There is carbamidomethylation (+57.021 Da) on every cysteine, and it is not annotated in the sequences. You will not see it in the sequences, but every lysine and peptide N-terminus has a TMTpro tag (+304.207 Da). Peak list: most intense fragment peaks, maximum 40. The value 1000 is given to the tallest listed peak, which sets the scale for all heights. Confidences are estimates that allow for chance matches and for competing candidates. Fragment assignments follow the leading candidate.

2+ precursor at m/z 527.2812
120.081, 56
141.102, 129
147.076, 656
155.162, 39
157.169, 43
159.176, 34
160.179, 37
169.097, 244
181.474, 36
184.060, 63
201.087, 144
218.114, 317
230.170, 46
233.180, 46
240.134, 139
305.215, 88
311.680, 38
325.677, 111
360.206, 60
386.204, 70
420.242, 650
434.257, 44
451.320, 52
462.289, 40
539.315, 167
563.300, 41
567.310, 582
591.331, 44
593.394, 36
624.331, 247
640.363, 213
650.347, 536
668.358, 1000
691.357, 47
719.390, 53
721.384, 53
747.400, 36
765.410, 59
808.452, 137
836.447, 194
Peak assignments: y1 = 147.076 | y2 = 218.114 | y4 = 386.204 | b1 = 420.242 | b2 = 567.310 | b3 = 668.358 | b4 = 765.410 | b5 = 836.447 | y2-NH3 = 201.087 | b3-H2O = 650.347 | b4-H2O = 747.400 | a2 = 539.315 | a3 = 640.363 | a5 = 808.452 | internal-PA-CO = 141.102 | internal-PA = 169.097 | internal-PAA = 240.134 | imm. F = 120.081 | cleaved tag = 305.215
Possible peptides:
#1 DFTPAAQ | 99%
Modified residues: only the fixed ones
Formula: C41[13C]7H73N9[15N]2O15
Monoisotopic mass: 1052.5463 Da
Bond coverage: 6 of 6
Peptide ends: one end was not made by the enzyme

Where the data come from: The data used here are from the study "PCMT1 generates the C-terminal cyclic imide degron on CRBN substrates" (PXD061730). The study covers Homo sapiens and Mus musculus. Recorded for this sample: run type: fraction series; material: hippocampus; tmt channels: wild type and Crbn knockout mice (4 each); fraction: 14. Proteins were proteolysed with trypsin. Spectra from Orbitrap Eclipse, fragmentation method HCD.